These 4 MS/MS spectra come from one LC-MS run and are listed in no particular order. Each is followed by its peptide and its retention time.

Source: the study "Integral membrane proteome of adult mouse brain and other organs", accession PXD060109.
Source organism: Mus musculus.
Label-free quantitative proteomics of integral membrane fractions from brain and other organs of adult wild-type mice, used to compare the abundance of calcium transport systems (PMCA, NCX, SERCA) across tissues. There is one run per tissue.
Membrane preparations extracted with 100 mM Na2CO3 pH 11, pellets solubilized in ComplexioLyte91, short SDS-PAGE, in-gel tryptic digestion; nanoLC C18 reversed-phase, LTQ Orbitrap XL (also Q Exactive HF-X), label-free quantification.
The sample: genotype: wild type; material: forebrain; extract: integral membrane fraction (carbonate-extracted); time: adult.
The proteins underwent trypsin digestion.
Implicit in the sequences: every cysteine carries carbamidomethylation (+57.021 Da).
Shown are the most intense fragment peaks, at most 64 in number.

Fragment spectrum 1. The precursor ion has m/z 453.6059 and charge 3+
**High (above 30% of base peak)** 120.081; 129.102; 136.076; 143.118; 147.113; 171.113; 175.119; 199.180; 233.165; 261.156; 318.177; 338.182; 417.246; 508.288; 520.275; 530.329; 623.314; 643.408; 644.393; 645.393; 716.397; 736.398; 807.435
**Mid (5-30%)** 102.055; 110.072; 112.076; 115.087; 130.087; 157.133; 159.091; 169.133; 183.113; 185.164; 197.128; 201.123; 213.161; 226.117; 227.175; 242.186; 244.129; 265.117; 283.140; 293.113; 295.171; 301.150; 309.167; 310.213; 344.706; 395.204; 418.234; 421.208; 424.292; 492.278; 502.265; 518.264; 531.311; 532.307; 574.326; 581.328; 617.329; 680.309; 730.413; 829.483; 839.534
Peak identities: immonium E at 102.055 | y1-H2O at 129.102 | y1-NH3 at 130.087 | immonium Y at 136.076 | y1 at 147.113 | y2-NH3 at 244.129 | y2 at 261.156 | a2 at 265.117 | b2 at 293.113 | y3-NH3 at 301.150 | b5++ at 309.167 | PVI internal at 310.213 | y3 at 318.177 | y4 at 417.246 | b3 at 421.208 | KVPV internal at 424.292 | a4 at 492.278 | b4-H2O at 502.265 | b4 at 520.275 | y5 at 530.329 | b5 at 617.329 | y6 at 643.408 | b6 at 716.397 | b7 at 829.483 | y8 at 839.534
Assignment: YEKVPVILVGNK (0.99)
Probable co-eluting peptide: VAIDLGYR [z=2] - b2 at 171.113 | y1 at 175.119 | y2 at 338.182 | y3 at 395.204 | y4 at 508.288 | y5 at 623.314 | y6 at 736.398 | y7 at 807.435
RT (min): 77.0

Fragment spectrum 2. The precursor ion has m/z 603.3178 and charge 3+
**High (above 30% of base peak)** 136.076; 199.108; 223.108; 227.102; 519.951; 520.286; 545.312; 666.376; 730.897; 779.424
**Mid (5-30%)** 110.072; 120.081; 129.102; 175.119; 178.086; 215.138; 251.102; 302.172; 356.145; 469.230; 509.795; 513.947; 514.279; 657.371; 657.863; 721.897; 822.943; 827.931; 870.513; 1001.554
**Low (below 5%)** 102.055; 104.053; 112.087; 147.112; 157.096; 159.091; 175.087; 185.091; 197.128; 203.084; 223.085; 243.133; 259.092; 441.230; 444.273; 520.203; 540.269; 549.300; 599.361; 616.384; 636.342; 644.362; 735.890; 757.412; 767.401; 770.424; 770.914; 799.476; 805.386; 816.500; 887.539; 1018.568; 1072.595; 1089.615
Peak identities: immonium E at 102.055 | immonium M at 104.053 | immonium R-NH3 at 112.087 | immonium Y at 136.076 | SP-CO internal at 157.096 | y1 at 175.119 | SP internal at 185.091 | PE-CO internal at 199.108 | AM internal at 203.084 | EI-CO internal at 215.138 | a2 at 223.108 | PE internal at 227.102 | EI internal at 243.133 | b2 at 251.102 | EE internal at 259.092 | TVT internal at 302.172 | PEE internal at 356.145 | y8++ at 444.273 | PEEI internal at 469.230 | y9++ at 509.795 | y14+++ at 519.951 | y14+++ M+1 at 520.286 | PEEIA internal at 540.269 | y10++ at 545.312 | y5-NH3 at 599.361 | y5 at 616.384 | y12-H2O++ at 657.371 | y12-NH3++ at 657.863 | y12++ at 666.376 | y13-H2O++ at 721.897 | y13++ at 730.897 | y14-H2O++ at 770.424 | y14-NH3++ at 770.914 | y14++ at 779.424 | y7-NH3 at 799.476 | y7 at 816.500 | y15++ at 822.943 | y8-NH3 at 870.513 | y8 at 887.539 | y9-NH3 at 1001.554 | y10-NH3 at 1072.595 | y10 at 1089.615
Assignment: YSPEEIAMATVTALRR (0.99)
RT (min): 133.0

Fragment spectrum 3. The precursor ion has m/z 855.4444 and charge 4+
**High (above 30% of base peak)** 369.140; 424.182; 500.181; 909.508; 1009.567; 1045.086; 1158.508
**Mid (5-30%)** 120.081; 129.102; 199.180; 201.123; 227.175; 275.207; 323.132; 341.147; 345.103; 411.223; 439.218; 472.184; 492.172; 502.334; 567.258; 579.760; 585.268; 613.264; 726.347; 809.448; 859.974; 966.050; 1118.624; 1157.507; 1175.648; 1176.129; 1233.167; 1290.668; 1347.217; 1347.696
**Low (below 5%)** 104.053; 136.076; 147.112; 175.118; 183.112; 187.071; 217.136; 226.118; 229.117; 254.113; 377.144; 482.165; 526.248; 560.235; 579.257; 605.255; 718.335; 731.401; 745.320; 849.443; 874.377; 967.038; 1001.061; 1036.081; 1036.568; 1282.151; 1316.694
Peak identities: immonium M at 104.053 | immonium F at 120.081 | y1-H2O at 129.102 | y1 at 147.112 | SI-H2O internal at 183.112 | AD internal at 187.071 | IL-CO internal at 199.180 | SI internal at 201.123 | a3 at 226.118 | IL internal at 227.175 | LD internal at 229.117 | b3 at 254.113 | y2 at 275.207 | a4 at 341.147 | DDN internal at 345.103 | b4 at 369.140 | DNF internal at 377.144 | a5 at 472.184 | b5-H2O at 482.165 | DDNF internal at 492.172 | b5 at 500.181 | y4 at 502.334 | a6 at 585.268 | b6 at 613.264 | b7 at 726.347 | y12++ at 731.401 | y14++ at 809.448 | y15++ at 859.974 | y16++ at 909.508 | y17++ at 966.050 | y18-NH3++ at 1001.061 | y18++ at 1009.567 | y19-H2O++ at 1036.081 | y19-NH3++ at 1036.568 | y19++ at 1045.086 | y20++ at 1118.624 | y21++ at 1175.648 | y23-NH3++ at 1282.151 | y23++ at 1290.668 | y24++ at 1347.217
Assignment: (pyro)-QAADMILLDDNFASIVTGVEEGRLIFDNLKK (0.99)
RT (min): 148.5

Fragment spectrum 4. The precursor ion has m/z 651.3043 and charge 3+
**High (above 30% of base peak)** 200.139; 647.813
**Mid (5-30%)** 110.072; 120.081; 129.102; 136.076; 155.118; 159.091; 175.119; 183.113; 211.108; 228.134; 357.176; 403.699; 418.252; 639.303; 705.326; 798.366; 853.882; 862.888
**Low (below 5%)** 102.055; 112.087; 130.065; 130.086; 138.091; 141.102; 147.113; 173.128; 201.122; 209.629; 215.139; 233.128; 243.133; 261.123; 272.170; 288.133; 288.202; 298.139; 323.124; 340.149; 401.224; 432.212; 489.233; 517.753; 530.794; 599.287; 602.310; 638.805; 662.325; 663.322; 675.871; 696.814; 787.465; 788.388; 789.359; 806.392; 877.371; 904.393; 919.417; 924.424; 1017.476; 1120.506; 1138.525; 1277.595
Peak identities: immonium E at 102.055 | immonium R-NH3 at 112.087 | immonium Y at 136.076 | immonium W at 159.091 | y1 at 175.119 | a2 at 200.139 | y3++ at 209.629 | b2-NH3 at 211.108 | LE-CO internal at 215.139 | b2 at 228.134 | PY-CO internal at 233.128 | LE internal at 243.133 | PY internal at 261.123 | b3-NH3 at 340.149 | b3 at 357.176 | y3-NH3 at 401.224 | y6++ at 403.699 | y3 at 418.252 | DPYL internal at 489.233 | y8++ at 517.753 | y9++ at 599.287 | y10-H2O++ at 638.805 | y10-NH3++ at 639.303 | y10++ at 647.813 | y11-NH3++ at 696.814 | y11++ at 705.326 | y6-H2O at 788.388 | y6-NH3 at 789.359 | y12++ at 798.366 | y6 at 806.392 | y13-H2O++ at 853.882 | y13++ at 862.888 | y7-NH3 at 904.393 | y8-NH3 at 1017.476 | y10-NH3 at 1277.595
Assignment: NLEWDPYLDCLDSRR (0.99)
RT (min): 112.8